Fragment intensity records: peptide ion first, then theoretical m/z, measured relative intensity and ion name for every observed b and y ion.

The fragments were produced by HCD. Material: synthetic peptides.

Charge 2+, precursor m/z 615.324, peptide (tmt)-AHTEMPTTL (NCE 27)
- 799.40	100 b5
- 431.25	60 y4
- 400.20	37 b5²⁺
- 668.36	37 b4
- 499.25	27 b7²⁺
- 233.15	23 y2
- 334.68	18 b4²⁺
- 448.73	16 b6²⁺
- 549.78	14 b8²⁺
- 562.29	10 y5
- 997.50	8 b7
- 438.27	6 b2
- 539.31	5 b3
- 334.20	3 y3
- 132.10	2 y1
- 301.21	1 b1

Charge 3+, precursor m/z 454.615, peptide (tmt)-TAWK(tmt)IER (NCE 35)
- 473.30	100 b4²⁺
- 175.12	97 y1
- 594.36	57 b6²⁺
- 529.84	31 b5²⁺
- 516.31	20 y6²⁺
- 402.26	19 b2
- 331.22	12 b1
- 588.33	10 b3
- 480.80	8 y5²⁺
- 417.25	7 y3
- 304.16	5 y2
- 387.76	3 y4²⁺
- 774.50	2 y4
- 960.58	2 y5

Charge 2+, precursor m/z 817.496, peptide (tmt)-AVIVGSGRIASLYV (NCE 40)
- 301.21	100 b1
- 400.28	80 b2
- 513.36	47 b3
- 612.43	29 b4
- 1022.56	16 y10
- 1234.72	16 y12
- 669.45	14 b5
- 281.15	13 y2
- 1121.63	12 y11
- 485.31	11 b8²⁺
- 620.88	8 b11²⁺
- 756.48	8 b6
- 1333.78	8 y13
- 813.50	7 b7
- 758.96	4 b13²⁺
- 677.42	3 b12²⁺
- 878.51	3 y8
- 965.54	3 y9
- 821.49	2 y7
- 577.37	1 b10²⁺

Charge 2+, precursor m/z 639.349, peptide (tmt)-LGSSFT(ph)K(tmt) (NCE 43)
- 376.28	100 y1
- 343.25	61 b1
- 487.31	37 b3
- 400.28	33 b2
- 574.34	27 b4
- 721.41	11 b5

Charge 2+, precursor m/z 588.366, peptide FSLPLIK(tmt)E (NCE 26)
- 414.77	100 y5²⁺
- 828.54	54 y5
- 471.32	23 y6²⁺
- 505.32	18 y2
- 618.40	15 y3
- 235.11	7 b2
- 731.49	6 y4
- 348.19	2 b3
- 514.84	2 b7²⁺
- 558.33	2 b5
- 941.62	2 y6
- 445.24	1 b4
- 671.41	1 b6